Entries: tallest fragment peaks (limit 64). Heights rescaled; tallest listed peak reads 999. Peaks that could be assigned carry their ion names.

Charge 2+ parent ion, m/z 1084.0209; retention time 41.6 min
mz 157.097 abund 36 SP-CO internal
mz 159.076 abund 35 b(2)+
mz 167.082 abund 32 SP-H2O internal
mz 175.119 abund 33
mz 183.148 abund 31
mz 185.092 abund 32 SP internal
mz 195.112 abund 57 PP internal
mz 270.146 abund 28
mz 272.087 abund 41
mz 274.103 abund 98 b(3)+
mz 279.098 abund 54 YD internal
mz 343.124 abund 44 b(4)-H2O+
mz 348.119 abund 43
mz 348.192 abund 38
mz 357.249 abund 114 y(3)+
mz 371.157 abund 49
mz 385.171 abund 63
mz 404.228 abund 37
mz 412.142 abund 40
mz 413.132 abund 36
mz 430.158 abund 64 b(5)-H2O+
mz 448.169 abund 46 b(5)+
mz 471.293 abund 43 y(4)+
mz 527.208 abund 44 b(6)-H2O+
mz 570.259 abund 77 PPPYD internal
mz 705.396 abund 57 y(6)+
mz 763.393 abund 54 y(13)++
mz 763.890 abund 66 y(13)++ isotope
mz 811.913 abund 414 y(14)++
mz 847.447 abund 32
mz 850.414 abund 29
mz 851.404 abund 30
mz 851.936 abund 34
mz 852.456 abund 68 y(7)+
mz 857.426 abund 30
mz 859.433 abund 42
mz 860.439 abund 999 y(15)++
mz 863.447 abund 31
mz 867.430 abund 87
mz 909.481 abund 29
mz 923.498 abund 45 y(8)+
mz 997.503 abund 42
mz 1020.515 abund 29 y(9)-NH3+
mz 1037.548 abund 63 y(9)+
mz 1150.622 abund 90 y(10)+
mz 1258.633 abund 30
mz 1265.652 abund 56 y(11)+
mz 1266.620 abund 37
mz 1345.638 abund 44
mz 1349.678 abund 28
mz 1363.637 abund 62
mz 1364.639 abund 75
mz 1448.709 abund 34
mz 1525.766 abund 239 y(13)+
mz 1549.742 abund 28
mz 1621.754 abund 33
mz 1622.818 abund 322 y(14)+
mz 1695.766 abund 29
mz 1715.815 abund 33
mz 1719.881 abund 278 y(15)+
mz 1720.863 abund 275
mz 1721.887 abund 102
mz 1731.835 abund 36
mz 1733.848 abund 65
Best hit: SADSSPPPYDLNAFSFNPIK
Estimated confidence: near certain
Modified residues: none; Elemental formula: C99H143N23O32; Monoisotopic mass: 2166.0269 Da; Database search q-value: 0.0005; Peptide ends: one end was not made by the enzyme; Residues whose order the peaks leave open: S1-A2, P8-Y9, S15-F16, P18-K20

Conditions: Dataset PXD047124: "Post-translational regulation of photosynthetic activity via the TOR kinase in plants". Material from Nicotiana benthamiana was analysed. The digest was prepared with trypsin. Instrument and fragmentation method: Q Exactive, HCD.